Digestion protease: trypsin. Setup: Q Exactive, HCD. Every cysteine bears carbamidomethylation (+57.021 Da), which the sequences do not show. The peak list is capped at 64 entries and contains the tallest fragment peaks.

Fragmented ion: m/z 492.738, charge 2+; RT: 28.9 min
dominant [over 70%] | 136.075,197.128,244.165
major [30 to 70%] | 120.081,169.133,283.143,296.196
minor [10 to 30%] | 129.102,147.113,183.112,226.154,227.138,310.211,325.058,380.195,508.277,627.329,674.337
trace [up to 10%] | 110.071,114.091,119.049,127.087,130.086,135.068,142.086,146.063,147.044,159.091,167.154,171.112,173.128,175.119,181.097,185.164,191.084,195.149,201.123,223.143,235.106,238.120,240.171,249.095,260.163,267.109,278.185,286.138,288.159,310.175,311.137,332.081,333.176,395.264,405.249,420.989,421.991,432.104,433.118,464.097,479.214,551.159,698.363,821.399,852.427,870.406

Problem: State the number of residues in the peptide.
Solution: 8 residues long.

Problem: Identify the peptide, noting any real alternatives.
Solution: YFSIDDPK
Estimated confidence: very high, 98%

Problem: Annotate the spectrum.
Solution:
ion	m/z
immonium F	120.081
y1-H2O	129.102
y1-NH3	130.086
immonium Y	136.075
y1	147.113
y2-H2O	226.154
y2-NH3	227.138
y2	244.165
a2	283.143
b2	311.137
y6	674.337
y7	821.399

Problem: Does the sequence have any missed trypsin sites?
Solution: Count: 0.

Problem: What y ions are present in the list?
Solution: y1, y2, y6 and y7.